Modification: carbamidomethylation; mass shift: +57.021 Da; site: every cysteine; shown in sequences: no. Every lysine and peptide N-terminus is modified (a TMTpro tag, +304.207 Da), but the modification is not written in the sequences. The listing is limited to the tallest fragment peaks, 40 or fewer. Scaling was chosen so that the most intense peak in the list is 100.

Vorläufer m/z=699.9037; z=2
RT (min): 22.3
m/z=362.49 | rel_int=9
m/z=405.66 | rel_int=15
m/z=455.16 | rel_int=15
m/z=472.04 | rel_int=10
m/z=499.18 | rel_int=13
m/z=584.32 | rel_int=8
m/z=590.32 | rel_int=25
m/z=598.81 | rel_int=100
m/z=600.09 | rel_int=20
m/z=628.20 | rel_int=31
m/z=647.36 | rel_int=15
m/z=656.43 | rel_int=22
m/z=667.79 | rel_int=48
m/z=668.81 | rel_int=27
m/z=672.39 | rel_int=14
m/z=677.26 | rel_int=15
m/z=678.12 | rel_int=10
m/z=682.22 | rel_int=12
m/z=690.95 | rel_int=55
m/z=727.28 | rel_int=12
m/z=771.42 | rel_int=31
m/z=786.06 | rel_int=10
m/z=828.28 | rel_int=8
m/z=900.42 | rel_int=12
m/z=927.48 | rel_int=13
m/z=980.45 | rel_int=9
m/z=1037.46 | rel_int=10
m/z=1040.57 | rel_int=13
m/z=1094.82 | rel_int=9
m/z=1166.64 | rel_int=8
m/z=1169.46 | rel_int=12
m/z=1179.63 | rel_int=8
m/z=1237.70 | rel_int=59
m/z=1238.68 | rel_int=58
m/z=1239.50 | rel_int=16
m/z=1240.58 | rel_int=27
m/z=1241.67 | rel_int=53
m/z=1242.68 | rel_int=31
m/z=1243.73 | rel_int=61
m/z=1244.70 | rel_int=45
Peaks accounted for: 455.16: y4-NH3 or b6-H2O 2+; 499.18: b2; 598.81: b8 2+; 628.20: b3; 647.36: b9 2+; 672.39: y6; 690.95: precursor-H2O 2+; 727.28: b4; 771.42: y7; 828.28: b5; 900.42: y8; 927.48: b6; 1037.46: y9; 1040.57: b7; 1179.63: b8-NH3
Hits: {"GHEVTVLRPS": "99%"}
Mods: only the fixed ones
Monoisotopic mass: 1397.7952 Da
Precursor mass error: -1.6 ppm
Explained intensity: 36%
Bond coverage: 9 of 9
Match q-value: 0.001
Cleavage: one end was not made by the enzyme

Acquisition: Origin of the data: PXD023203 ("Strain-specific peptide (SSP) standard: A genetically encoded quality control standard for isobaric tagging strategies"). Sample: Mus musculus. The sample: material: liver; mixed channels: liver from 8 mouse strains (129S1/SvImJ, A/J, C57BL/6J, CAST/EiJ, NOD/ShiLtJ, NZO/HlLtJ, PWK/PhJ, WSB/EiJ). Protease used: trypsin. Setup: Orbitrap Eclipse, CID. MS2 resolution: low (0.5 m/z tolerance).